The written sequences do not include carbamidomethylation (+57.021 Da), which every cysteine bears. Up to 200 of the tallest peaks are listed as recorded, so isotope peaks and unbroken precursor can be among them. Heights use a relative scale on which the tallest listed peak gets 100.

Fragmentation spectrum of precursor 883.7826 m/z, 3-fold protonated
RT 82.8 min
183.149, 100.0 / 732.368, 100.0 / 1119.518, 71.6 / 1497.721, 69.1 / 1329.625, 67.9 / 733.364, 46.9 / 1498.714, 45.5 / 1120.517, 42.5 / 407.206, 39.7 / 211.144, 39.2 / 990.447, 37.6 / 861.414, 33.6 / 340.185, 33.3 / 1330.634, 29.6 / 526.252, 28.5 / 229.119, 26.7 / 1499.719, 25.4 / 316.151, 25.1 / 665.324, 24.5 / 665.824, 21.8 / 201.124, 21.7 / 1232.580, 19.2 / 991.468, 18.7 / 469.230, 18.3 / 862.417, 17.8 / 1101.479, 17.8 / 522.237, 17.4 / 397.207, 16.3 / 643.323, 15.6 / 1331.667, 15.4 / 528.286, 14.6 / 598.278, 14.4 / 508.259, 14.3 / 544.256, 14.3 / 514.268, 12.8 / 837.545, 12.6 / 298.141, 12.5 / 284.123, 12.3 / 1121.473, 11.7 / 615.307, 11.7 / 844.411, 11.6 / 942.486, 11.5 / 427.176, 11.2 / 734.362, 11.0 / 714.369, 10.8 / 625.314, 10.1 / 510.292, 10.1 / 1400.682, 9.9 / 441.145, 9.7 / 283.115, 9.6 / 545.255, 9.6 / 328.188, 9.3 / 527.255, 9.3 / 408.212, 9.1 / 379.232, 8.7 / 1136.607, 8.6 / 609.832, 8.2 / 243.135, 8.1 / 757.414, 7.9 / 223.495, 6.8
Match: EVVSEVLGEPIPAPIEEEPIDMTR, probability 99%
Modifications: none
Monoisotopic mass: 2648.3255 Da
Precursor error: +0.2 ppm
Explained intensity: 81%
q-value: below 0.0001
Taxon: Streptococcus pneumoniae
Neutral mass: 2648.326 Da
Peak assignments:
* 407.206 = y3
* 522.237 = y4
* 732.368 = y6
* 861.414 = y7
* 990.447 = y8
* 1119.518 = y9
* 1232.580 = y10
* 1329.625 = y11
* 665.324 = y11²⁺
* 1400.682 = y12
* 1497.721 = y13
* 229.119 = b2
* 328.188 = b3
* 544.256 = b5
* 643.323 = b6
* 942.486 = b9
* 714.369 = y6-H2O
* 1101.479 = y9-H2O
* 397.207 = b4-H2O
* 526.252 = b5-H2O
* 625.314 = b6-H2O
* 201.124 = a2
* 183.149 = internal PI-CO
* 211.144 = internal PI
* 243.135 = internal IE
* 284.123 = internal GEP
* 298.141 = internal VSE-H2O
* 316.151 = internal VSE
* 340.185 = internal EPI
* 379.232 = internal PIPA
* 469.230 = internal PIEE
* 408.212 = y3 isotope
* 527.255 = b5-H2O isotope
* 545.255 = b5 isotope
* 665.824 = y11²⁺ isotope
* 862.417 = y7 isotope
* 1120.517 = y9 isotope
* 1330.634 = y11 isotope
* 1498.714 = y13 isotope
* 1499.719 = y13 2nd isotope

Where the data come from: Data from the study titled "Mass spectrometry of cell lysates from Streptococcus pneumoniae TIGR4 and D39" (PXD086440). Species listed for the study: Streptococcus pneumoniae TIGR4 and Streptococcus pneumoniae D39. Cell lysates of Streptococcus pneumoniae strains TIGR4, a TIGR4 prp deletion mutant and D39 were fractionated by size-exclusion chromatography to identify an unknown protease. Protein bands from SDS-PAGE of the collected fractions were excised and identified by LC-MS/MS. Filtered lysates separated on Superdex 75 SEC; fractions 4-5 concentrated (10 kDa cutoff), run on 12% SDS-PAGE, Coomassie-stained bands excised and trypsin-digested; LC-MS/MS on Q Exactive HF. Protease for the digest: trypsin. Acquisition was done on Q Exactive HF.